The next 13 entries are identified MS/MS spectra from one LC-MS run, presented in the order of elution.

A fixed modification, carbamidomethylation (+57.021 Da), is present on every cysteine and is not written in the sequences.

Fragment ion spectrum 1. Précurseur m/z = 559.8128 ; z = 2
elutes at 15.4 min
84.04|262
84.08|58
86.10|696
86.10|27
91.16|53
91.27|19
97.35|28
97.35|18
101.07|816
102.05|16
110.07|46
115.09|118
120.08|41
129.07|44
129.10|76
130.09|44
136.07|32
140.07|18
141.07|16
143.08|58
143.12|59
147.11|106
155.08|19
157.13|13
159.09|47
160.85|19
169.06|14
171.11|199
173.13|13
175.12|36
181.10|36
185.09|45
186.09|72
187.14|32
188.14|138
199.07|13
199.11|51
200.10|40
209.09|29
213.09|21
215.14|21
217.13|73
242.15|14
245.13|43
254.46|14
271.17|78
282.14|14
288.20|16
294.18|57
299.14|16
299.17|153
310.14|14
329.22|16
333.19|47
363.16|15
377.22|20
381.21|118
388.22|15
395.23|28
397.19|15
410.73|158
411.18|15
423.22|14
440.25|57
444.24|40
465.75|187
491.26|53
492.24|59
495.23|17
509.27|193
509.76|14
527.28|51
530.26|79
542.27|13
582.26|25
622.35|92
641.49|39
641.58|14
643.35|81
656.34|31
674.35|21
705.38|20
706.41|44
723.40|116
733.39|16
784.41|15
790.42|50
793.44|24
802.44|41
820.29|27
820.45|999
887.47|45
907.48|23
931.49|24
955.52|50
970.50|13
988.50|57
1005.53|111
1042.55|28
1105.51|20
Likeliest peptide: LGQPTIQSFK
Conf.: confident
Annotation:
84.04: imm Q-NH3
84.08: imm K-NH3
86.10: imm L/I
101.07: imm Q
120.08: imm F
129.10: y1-H2O
130.09: y1-NH3
143.12: a2
147.11: y1
171.11: b2
181.10: PT-H2O internal
186.09: GQ internal
187.14: TI-CO internal
199.11: PT internal
215.14: TI internal
242.15: IQ internal
271.17: a3
282.14: b3-NH3
294.18: y2
299.17: b3
363.16: QSF internal
381.21: y3
410.73: y7 2+
440.25: QPTI internal
465.75: y8-H2O 2+
491.26: y4-H2O
492.24: y4-NH3
509.27: y4
527.28: PTIQS internal
622.35: y5
674.35: PTIQSF internal
705.38: y6-H2O
723.40: y6
802.44: y7-H2O
820.45: y7
931.49: y8-NH3
988.50: y9-NH3
1005.53: y9

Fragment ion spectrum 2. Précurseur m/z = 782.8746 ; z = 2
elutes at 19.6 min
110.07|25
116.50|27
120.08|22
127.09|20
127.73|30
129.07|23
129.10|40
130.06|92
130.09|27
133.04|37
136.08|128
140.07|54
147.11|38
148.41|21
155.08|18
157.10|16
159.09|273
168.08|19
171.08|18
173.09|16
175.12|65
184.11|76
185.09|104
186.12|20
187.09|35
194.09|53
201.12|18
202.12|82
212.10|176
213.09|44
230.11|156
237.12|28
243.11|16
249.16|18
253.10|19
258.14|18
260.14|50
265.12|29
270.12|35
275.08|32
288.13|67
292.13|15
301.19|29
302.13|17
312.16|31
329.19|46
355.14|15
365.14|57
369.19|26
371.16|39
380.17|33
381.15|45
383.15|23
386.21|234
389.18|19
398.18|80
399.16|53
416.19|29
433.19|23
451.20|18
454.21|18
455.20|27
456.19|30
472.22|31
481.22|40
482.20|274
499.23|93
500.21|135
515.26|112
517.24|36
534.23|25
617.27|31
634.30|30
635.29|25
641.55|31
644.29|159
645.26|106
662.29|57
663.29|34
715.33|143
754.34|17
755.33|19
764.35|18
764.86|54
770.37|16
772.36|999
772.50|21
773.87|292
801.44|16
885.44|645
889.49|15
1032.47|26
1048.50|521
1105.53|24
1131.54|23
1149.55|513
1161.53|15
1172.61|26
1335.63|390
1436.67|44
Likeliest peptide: QTWTYLGAEEGPGR
Conf.: confident
Annotation:
127.09: GP-CO internal
129.07: GA internal
136.08: imm Y
155.08: GP internal
159.09: imm W
175.12: y1
202.12: a2
212.10: b2-H2O
213.09: b2-NH3
230.11: b2
237.12: TY-CO internal
260.14: TW-CO internal
265.12: TY internal
270.12: TW-H2O internal
288.13: TW internal
312.16: y3-NH3
329.19: y3
369.19: y4-NH3
386.21: y4
389.18: TWT internal
398.18: b3-H2O
399.16: b3-NH3
416.19: b3
433.19: WTY-H2O internal
451.20: WTY internal
499.23: b4-H2O
500.21: b4-NH3
515.26: y5
517.24: b4
644.29: y6
662.29: b5-H2O
715.33: y7
755.33: y8-NH3
772.36: y8
773.87: precursor-H2O 2+
885.44: y9
1032.47: b9-H2O
1048.50: y10
1131.54: y11-H2O
1149.55: y11
1161.53: b10-H2O
1335.63: y12
1436.67: y13

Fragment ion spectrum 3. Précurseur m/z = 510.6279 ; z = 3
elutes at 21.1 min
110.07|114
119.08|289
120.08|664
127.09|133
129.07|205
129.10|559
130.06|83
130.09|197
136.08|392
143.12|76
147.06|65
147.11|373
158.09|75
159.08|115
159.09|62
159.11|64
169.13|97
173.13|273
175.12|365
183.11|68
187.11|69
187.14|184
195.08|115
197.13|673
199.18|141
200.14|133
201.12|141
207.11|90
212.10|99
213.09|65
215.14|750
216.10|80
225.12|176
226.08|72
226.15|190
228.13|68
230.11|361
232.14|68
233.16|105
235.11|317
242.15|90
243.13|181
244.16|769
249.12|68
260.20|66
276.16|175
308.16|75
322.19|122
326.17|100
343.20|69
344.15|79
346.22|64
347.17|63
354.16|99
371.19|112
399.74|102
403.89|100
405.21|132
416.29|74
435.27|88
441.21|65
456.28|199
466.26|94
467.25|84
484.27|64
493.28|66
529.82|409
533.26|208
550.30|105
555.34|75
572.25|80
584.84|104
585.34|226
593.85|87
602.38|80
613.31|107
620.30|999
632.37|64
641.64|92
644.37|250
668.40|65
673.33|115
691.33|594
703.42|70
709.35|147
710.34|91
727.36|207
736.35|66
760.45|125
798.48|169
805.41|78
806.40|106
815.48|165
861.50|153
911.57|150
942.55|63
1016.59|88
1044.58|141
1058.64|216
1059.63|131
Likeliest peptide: EITQFLSRPTLPK
Conf.: confident
Annotation:
120.08: imm F
129.10: y1-H2O
130.09: y1-NH3
147.11: y1
215.14: a2
225.12: b2-H2O
226.15: y2-H2O
243.13: b2
244.16: y2
326.17: b3-H2O
343.20: ITQ internal
399.74: y7 2+
456.28: y8 2+
529.82: y9 2+
555.34: y5
584.84: y10-H2O 2+
585.34: y10-NH3 2+
593.85: y10 2+
644.37: y11 2+
798.48: y7
911.57: y8
1058.64: y9

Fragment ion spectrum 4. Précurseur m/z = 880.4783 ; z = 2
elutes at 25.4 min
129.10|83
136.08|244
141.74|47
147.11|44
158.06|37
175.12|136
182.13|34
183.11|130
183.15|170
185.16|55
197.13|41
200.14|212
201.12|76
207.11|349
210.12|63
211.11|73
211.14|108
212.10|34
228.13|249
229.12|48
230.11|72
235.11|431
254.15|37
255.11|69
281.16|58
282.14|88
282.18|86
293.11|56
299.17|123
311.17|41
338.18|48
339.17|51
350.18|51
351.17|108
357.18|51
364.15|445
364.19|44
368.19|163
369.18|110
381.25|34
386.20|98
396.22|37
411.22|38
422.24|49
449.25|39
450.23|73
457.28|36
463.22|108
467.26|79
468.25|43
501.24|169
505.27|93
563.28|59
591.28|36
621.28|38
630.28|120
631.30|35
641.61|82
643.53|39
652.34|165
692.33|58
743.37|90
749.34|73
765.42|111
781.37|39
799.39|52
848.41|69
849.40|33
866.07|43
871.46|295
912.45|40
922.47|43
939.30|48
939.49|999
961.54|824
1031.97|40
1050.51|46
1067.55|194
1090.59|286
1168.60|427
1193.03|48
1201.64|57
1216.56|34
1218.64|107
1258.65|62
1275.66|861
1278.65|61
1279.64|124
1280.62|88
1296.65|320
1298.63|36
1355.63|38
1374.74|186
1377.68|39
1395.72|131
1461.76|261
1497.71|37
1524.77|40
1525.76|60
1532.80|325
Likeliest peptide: QVASVGQEPVLFSGSVR
Conf.: fairly confident
Annotation:
175.12: y1
197.13: PV internal
200.14: a2
210.12: b2-H2O
211.11: b2-NH3
228.13: b2
281.16: b3-H2O
282.14: b3-NH3
299.17: b3
368.19: b4-H2O
369.18: b4-NH3
386.20: b4
457.28: PVLF internal
467.26: b5-H2O
468.25: b5-NH3
505.27: y5
652.34: y6
765.42: y7
781.37: b8-H2O
799.39: b8
871.46: precursor-H2O 2+
961.54: y9
1090.59: y10
1218.64: y11
1258.65: y12-NH3
1275.66: y12
1374.74: y13
1461.76: y14
1532.80: y15
Probable second peptide in the scan: AYEVQTQPVLEYYR/2 at m/z 879.94, with b2 235.11, y2 338.18, b3 364.15, b4 463.22, y3 501.24, b5 591.28, y4 630.28, b6 692.33, y5 743.37, y7 939.49, y8 1067.55, y9 1168.60, y10 1296.65, y11 1395.72, y12 1524.77

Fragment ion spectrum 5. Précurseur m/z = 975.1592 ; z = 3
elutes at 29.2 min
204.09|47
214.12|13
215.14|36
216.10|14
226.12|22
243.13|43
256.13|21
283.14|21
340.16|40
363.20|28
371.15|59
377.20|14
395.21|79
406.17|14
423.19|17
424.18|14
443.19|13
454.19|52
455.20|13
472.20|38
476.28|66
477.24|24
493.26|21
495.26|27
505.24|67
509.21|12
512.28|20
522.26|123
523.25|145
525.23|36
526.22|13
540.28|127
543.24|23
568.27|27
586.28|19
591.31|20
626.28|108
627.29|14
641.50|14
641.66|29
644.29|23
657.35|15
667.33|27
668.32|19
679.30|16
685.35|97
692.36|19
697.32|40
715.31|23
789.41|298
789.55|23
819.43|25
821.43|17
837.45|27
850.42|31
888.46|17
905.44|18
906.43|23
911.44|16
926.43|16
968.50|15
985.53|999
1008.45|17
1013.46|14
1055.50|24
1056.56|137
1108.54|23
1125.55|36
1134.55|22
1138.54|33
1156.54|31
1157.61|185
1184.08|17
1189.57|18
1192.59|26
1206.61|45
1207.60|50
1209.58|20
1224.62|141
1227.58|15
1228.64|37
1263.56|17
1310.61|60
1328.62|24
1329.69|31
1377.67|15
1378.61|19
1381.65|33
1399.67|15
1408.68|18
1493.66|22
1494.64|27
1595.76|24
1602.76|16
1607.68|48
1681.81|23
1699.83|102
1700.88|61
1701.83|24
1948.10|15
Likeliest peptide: GPANTVPSISSNVPSGETATAPVPTDISTR
Conf.: confident
Annotation:
214.12: NV internal
216.10: NT internal
226.12: b3
283.14: PAN internal
340.16: b4
363.20: y3
371.15: PSGE internal
395.21: y7 2+
423.19: b5-H2O
424.18: b5-NH3
472.20: PSGET internal
476.28: y4
493.26: y9 2+
512.28: a6
522.26: b6-H2O
523.25: b6-NH3
540.28: b6
543.24: PSGETA internal
586.28: PSISSN internal
591.31: y5
692.36: y6
789.41: y7
819.43: b9-H2O
837.45: b9
850.42: y17 2+
968.50: y9-NH3
985.53: y9
1056.56: y10
1108.54: b12-NH3
1125.55: b12
1157.61: y11
1184.08: y24-NH3 2+
1192.59: y24 2+
1206.61: b13-H2O
1207.60: b13-NH3
1224.62: b13
1228.64: y12
1329.69: y13
1408.68: b15
1681.81: y17-H2O
1699.83: y17

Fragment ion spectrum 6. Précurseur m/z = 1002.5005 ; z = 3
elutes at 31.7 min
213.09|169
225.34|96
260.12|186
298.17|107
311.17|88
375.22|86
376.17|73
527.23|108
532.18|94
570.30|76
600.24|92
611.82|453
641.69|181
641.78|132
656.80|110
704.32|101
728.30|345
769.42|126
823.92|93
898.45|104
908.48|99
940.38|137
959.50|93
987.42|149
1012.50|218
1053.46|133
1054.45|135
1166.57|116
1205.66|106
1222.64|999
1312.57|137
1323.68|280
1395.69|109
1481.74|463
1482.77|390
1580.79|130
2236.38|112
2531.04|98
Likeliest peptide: SATPVNCEQPDILVSATPINEGHTVLDK
Conf.: fairly confident
Annotation:
213.09: PD internal
260.12: b3
298.17: TPV internal
311.17: PVN internal
375.22: y3
532.18: NCEQ internal
600.24: PVNCE internal
611.82: y11 2+
728.30: PVNCEQ internal
769.42: y7
898.45: y8
987.42: b9
1012.50: y9
1222.64: y11
1312.57: b12
1323.68: y12
1481.74: y14
1580.79: y15

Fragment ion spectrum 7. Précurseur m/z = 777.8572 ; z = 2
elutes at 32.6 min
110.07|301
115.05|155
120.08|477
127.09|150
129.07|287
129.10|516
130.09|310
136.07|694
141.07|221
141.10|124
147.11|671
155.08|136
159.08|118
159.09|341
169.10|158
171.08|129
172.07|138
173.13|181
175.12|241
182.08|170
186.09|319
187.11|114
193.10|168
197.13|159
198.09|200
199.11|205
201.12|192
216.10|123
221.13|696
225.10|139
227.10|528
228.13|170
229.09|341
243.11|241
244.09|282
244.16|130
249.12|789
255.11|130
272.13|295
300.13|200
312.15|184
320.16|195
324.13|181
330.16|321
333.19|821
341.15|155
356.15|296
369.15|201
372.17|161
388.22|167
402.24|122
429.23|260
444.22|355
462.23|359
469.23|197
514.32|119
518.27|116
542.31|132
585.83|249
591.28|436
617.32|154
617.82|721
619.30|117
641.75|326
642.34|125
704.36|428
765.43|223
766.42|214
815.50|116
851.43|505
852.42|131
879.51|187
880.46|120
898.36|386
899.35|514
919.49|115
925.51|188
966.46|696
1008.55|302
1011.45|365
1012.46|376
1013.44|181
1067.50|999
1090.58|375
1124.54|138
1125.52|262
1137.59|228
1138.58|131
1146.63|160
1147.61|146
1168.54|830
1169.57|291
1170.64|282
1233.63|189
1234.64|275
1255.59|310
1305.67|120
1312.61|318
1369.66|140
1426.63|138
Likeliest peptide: AGGGGSTTDFLEEWK
Conf.: confident
Annotation:
120.08: imm F
129.07: b2
129.10: y1-H2O
130.09: y1-NH3
147.11: y1
159.09: imm W
172.07: GGG internal
186.09: b3
225.10: b4-H2O
229.09: GGGG internal
243.11: b4
272.13: a5
300.13: b5
333.19: y2
369.15: b6-H2O
444.22: y3-H2O
462.23: y3
591.28: y4
619.30: y10-H2O 2+
704.36: y5
851.43: y6
966.46: y7
1067.50: y8
1168.54: y9
1255.59: y10
1312.61: y11
1426.63: y13

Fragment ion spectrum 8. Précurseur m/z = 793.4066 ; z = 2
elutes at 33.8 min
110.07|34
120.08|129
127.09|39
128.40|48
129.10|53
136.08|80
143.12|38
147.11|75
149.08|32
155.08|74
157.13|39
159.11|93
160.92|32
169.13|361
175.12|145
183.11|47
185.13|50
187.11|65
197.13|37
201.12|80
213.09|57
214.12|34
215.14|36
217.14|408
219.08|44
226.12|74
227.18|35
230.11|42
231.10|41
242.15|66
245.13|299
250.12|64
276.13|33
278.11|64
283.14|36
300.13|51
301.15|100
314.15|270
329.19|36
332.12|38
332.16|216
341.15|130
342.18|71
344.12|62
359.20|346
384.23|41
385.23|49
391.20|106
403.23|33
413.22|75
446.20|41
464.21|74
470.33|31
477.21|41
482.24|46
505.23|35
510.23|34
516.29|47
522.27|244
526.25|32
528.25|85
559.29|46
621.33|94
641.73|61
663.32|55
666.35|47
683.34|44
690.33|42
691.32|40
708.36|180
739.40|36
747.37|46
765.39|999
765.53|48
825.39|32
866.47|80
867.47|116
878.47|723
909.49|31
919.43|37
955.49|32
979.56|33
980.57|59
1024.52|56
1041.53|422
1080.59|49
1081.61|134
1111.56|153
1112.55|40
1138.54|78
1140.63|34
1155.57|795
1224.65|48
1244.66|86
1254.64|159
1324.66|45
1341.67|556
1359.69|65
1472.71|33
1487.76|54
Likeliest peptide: LMSVNYLGSVYPSR
Conf.: confident
Annotation:
136.08: imm Y
159.11: SV-CO internal
175.12: y1
187.11: SV internal
214.12: VN internal
217.14: a2
219.08: MS internal
245.13: b2
250.12: NY-CO internal
278.11: NY internal
283.14: SVN-H2O internal
301.15: SVN internal
314.15: b3-H2O
332.16: b3
342.18: y3-NH3
359.20: y3
391.20: NYL internal
413.22: b4-H2O
464.21: SVNY internal
505.23: y4-NH3
522.27: y4
528.25: b5-NH3
621.33: y5
690.33: b6-H2O
708.36: y6
747.37: y7-H2O
765.39: y7
878.47: y8
1024.52: y9-NH3
1041.53: y9
1138.54: y10-NH3
1155.57: y10
1254.64: y11
1324.66: b12
1341.67: y12
1472.71: y13

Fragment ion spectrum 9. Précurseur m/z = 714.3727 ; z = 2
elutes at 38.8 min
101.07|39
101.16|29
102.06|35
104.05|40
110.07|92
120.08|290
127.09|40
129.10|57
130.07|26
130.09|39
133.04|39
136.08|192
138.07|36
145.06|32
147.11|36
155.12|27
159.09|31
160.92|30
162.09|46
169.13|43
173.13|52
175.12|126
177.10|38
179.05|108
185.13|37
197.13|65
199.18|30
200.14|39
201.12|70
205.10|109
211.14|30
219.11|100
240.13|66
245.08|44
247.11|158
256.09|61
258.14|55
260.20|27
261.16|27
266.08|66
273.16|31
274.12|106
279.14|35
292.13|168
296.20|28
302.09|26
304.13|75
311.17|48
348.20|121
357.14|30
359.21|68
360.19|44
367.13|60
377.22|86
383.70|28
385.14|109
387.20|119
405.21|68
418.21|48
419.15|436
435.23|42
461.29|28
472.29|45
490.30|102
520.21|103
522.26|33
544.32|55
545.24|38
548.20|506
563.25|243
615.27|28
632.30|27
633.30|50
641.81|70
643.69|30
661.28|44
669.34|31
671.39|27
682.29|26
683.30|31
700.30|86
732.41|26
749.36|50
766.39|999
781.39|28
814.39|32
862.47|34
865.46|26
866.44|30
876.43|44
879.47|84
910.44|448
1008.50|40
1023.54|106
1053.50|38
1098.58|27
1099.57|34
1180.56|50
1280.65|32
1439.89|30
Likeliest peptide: FGSLLPIHPVTSC
Conf.: confident
Annotation:
110.07: imm H
120.08: imm F
133.04: imm C(cam)
177.10: a2
179.05: y1
205.10: b2
240.13: GSL-H2O internal
258.14: GSL internal
266.08: y2
274.12: b3-H2O
292.13: b3
348.20: PIH internal
367.13: y3
377.22: a4
387.20: b4-H2O
405.21: b4
435.23: HPVT internal
461.29: LPIH internal
544.32: PIHPV internal
545.24: y5-H2O
563.25: y5
682.29: y6-H2O
700.30: y6
910.44: y8
1280.65: y12

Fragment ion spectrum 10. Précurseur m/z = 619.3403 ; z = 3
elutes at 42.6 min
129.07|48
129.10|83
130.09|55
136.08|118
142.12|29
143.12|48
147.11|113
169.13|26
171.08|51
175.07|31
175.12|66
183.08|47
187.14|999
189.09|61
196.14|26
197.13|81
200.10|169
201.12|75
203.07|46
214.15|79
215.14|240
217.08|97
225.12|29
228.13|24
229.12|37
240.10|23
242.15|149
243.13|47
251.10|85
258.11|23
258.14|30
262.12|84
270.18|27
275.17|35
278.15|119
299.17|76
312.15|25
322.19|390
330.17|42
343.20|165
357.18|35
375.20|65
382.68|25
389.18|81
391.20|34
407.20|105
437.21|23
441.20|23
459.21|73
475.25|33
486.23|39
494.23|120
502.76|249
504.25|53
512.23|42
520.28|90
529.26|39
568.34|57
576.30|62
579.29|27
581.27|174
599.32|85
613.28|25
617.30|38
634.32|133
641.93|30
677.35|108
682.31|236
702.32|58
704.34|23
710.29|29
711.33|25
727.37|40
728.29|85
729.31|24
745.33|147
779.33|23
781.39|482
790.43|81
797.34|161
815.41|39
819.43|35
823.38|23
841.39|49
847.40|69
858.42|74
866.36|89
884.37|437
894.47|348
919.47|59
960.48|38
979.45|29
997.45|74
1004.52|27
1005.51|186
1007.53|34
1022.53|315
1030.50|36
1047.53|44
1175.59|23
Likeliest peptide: AQVVGLLQQELTTAEQK
Conf.: fairly confident
Annotation:
129.10: y1-H2O
130.09: y1-NH3
147.11: y1
183.08: b2-NH3
200.10: b2
258.14: y2-NH3
275.17: y2
299.17: b3
475.25: y4
568.34: b6
576.30: y5
579.29: y10-H2O 2+
677.35: y6
790.43: y7
919.47: y8
1030.50: y9-NH3
1047.53: y9
1175.59: y10

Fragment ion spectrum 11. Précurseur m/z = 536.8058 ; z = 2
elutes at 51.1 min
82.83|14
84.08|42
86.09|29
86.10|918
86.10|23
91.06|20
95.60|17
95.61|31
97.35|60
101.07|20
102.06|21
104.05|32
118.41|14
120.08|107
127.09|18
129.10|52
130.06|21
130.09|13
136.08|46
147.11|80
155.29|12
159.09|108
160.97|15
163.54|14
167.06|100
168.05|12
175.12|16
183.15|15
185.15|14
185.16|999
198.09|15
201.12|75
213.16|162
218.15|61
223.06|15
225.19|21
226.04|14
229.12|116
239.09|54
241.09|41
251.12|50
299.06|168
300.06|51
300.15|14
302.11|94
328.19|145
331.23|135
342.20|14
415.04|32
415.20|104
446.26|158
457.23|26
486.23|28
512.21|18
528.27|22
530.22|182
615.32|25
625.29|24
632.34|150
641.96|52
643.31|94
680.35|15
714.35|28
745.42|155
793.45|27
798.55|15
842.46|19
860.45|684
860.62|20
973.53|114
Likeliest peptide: VIDLWDLAK
Conf.: confident
Annotation:
84.08: imm K-NH3
86.10: imm L/I
129.10: y1-H2O
130.09: y1-NH3
147.11: y1
159.09: imm W
185.16: a2
201.12: y2-NH3
213.16: b2
218.15: y2
229.12: ID internal
300.15: DLA internal
302.11: WD internal
328.19: b3
331.23: y3
342.20: IDL internal
415.20: DLW internal
446.26: y4
486.23: WDLA internal
530.22: DLWD internal
615.32: y5-NH3
632.34: y5
745.42: y6
860.45: y7
973.53: y8

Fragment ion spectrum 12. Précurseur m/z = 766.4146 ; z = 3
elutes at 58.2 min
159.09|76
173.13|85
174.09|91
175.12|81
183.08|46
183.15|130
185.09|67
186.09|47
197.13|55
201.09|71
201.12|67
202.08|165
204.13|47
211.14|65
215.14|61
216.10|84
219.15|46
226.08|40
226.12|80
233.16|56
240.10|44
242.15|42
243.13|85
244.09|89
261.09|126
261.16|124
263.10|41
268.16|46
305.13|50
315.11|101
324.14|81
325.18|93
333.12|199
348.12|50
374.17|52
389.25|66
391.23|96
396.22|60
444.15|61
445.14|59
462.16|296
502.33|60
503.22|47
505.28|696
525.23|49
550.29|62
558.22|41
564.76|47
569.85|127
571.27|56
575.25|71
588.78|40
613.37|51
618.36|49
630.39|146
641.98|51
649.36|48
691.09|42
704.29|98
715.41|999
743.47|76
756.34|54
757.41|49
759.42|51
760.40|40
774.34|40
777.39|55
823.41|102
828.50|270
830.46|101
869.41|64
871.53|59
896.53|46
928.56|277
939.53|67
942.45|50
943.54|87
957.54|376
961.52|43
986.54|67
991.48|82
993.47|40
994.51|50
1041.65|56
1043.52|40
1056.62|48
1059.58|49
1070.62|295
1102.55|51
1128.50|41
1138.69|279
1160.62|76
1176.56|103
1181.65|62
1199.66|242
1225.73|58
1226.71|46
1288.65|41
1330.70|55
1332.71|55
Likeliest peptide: QLENGMTLGQSPLGQIQLTIR
Conf.: confident
Annotation:
175.12: y1
242.15: b2
389.25: y3
502.33: y4
525.23: b5-NH3
569.85: y10 2+
613.37: y11 2+
630.39: y5
743.47: y6
756.34: b7-H2O
774.34: b7
869.41: b8-H2O
871.53: y7
928.56: y8
1041.65: y9
1138.69: y10
1225.73: y11

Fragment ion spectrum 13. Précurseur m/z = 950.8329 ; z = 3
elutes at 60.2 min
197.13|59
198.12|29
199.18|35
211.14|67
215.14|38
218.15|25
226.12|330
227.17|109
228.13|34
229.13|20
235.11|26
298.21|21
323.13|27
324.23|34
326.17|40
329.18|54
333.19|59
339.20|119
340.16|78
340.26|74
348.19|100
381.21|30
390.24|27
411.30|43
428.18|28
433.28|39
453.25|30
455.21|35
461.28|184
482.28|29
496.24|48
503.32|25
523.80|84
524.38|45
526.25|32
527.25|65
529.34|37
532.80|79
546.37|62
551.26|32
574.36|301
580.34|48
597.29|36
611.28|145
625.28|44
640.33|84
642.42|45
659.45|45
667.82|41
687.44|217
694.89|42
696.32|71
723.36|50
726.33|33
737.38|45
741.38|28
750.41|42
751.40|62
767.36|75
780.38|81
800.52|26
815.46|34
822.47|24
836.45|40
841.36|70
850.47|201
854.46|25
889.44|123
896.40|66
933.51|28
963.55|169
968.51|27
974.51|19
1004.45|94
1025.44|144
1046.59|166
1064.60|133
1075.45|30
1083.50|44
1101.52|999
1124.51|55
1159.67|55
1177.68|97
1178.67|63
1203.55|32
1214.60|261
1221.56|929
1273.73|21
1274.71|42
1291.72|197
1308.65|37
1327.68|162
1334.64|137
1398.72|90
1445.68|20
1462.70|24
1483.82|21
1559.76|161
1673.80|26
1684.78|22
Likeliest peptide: LPIPDSQVITINPQLPVEEAAEDYAK
Conf.: confident
Annotation:
211.14: b2
218.15: y2
324.23: b3
326.17: IPD internal
329.18: TIN internal
339.20: PQL internal
340.16: NPQ internal
381.21: y3
428.18: PDSQ internal
453.25: INPQ internal
455.21: PVEE internal
496.24: y4
526.25: PVEEA internal
527.25: PDSQV internal
597.29: PVEEAA internal
611.28: y11 2+
625.28: y5
640.33: PDSQVI internal
667.82: y12 2+
696.32: y6
751.40: b7
767.36: y7
780.38: y14 2+
822.47: a8
850.47: b8
896.40: y8
963.55: b9
1025.44: y9
1046.59: b10-H2O
1064.60: b10
1124.51: y10
1159.67: b11-H2O
1177.68: b11
1203.55: y11-H2O
1221.56: y11
1274.71: b12-NH3
1291.72: b12
1334.64: y12
1445.68: y13-NH3
1462.70: y13
1559.76: y14
1673.80: y15
Probable second peptide in the scan: LLIYAILPDGEVVGDSAR/2 at m/z 951.02, with b2 227.17, y3 333.19, b3 340.26, b4 503.32, b5 574.36, b6 687.44, b7 800.52, y9 889.44, y11 1101.52, y12 1214.60, y13 1327.68, y14 1398.72

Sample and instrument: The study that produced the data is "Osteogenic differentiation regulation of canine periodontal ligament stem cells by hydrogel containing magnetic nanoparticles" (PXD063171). Sample: Canis lupus lupus. Sample conditions: material: periodontal ligament stem cells. Cleavage enzyme: trypsin. For these measurements the instrument was Q Exactive.